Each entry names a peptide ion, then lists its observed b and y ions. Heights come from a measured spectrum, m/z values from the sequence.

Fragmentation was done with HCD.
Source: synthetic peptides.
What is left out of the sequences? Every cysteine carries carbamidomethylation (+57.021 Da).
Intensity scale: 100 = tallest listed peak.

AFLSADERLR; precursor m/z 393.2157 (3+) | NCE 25
553.801 | 13 (y9^2)
480.267 | 100 (y8^2)
423.725 | 36 (y7^2)
380.209 | 3 (y6^2)
287.177 | 16 (y4^2)
222.656 | 1 (y3^2)
219.113 | 10 (b2)
175.119 | 2 (y1)

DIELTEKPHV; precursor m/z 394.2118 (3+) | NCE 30
823.467 | 8 (y7)
710.383 | 96 (y6)
609.336 | 31 (y5)
533.301 | 10 (y9^2)
480.293 | 33 (y4)
476.759 | 96 (y8^2)
412.237 | 51 (y7^2)
355.695 | 57 (y6^2)
352.198 | 100 (y3)
305.171 | 4 (y5^2)
255.145 | 31 (y2)
229.118 | 27 (b2)
118.086 | 37 (y1)

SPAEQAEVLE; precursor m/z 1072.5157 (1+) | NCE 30
925.463 | 17 (b9)
812.378 | 67 (b8)
713.310 | 100 (b7)
584.267 | 63 (b6)
513.230 | 54 (b5)
385.172 | 40 (b4)
256.129 | 28 (b3)
185.092 | 10 (b2)